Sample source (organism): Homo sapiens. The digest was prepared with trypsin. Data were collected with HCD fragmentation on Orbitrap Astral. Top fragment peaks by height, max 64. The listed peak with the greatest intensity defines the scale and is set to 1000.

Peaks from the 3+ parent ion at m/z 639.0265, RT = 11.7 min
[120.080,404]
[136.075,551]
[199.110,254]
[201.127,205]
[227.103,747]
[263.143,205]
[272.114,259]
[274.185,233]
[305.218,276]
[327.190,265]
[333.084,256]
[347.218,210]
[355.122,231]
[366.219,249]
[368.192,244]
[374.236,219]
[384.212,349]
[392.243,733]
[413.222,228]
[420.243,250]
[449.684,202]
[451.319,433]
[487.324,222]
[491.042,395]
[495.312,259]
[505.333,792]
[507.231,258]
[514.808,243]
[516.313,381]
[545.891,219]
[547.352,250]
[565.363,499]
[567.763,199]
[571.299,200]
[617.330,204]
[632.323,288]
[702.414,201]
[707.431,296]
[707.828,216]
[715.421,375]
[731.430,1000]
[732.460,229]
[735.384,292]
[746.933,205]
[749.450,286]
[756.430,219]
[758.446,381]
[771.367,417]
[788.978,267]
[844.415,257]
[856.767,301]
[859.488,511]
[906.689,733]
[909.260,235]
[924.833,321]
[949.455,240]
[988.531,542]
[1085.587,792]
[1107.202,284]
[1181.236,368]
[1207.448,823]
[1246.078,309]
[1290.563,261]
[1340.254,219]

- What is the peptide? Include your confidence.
  1. [+304.2071]-SLPEVPETIELEVR: 0.99

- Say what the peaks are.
  274.185 y2, 516.313 y4, 758.446 y6, 859.488 y7, 988.531 y8, 1085.587 y9, 392.243 b1, 505.333 b2, 731.430 b4, 487.324 b2-H2O

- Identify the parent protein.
  Basement membrane-specific heparan sulfate proteoglycan core protein (HSPG2, P98160), residues 4222 to 4235.

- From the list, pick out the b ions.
  b1, b2 and b4.

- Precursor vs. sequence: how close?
  Theoretical m/z = 639.0284, thus error = -3.0 ppm.

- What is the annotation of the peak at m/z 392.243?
  m/z 392.243: b1, the first residue (S), charge 1+.